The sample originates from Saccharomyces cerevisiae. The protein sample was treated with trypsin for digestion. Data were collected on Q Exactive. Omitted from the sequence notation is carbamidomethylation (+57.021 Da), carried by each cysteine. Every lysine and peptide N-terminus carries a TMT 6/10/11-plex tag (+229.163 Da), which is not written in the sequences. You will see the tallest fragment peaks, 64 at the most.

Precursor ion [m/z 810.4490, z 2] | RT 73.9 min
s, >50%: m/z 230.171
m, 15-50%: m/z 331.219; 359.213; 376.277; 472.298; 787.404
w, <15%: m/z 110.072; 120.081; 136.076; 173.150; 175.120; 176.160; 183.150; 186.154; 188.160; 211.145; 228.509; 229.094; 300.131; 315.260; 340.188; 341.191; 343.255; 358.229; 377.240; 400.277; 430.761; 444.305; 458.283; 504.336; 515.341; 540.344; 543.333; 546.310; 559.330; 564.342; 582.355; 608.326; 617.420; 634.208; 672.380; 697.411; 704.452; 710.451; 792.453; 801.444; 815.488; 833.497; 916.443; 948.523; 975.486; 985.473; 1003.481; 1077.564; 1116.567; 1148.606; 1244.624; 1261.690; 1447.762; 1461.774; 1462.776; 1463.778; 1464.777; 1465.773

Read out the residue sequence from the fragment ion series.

Precursor record: m/z 810.4490 | charge 2+ | neutral mass 1618.883 Da.

Here is the y series, read from the C-terminus and starting from water plus a proton (19.018):
y1 376.277: +357.259 = K(+229.16)
y2 504.336: +128.059 = Q
y3 617.420: +113.084 = L/I
y4 704.452: +87.032 = S
y5 833.497: +129.045 = E
y6 948.523: +115.026 = D
y7 1077.564: +129.041 = E
y8 1148.606: +71.042 = A
y9 1261.690: +113.084 = L/I
Gap from the last y ion to MH+: 358.20 = E with the terminal +229.16

We read the b series from the N-terminus, starting from a proton (1.007):
b1 359.213: +358.206 = E with the terminal +229.16
b2 472.298: +113.085 = L/I
b3 543.333: +71.035 = A
b4 672.380: +129.047 = E
b5 787.404: +115.024 = D
b6 916.443: +129.039 = E
b7 1003.481: +87.038 = S
b8 1116.567: +113.086 = L/I
b9 1244.624: +128.057 = Q
From: last b ion; to: whole peptide (MH+ - H2O); difference: 357.26 = K(+229.16)

The matching sequence is ELAEDESLQK, which has a calculated mass of 1618.882 Da. These steps cannot tell L from I.

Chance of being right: 99%
Fragment annotation:
  230.171 intact tag
  331.219 a1
  359.213 b1
  376.277 y1
  444.305 a2
  472.298 b2
  504.336 y2
  515.341 a3
  543.333 b3
  617.420 y3
  672.380 b4
  704.452 y4
  787.404 b5
  801.444 precursor-H2O(2+)
  815.488 y5-H2O
  833.497 y5
  916.443 b6
  948.523 y6
  975.486 a7
  985.473 b7-H2O
  1003.481 b7
  1077.564 y7
  1116.567 b8
  1148.606 y8
  1244.624 b9
  1261.690 y9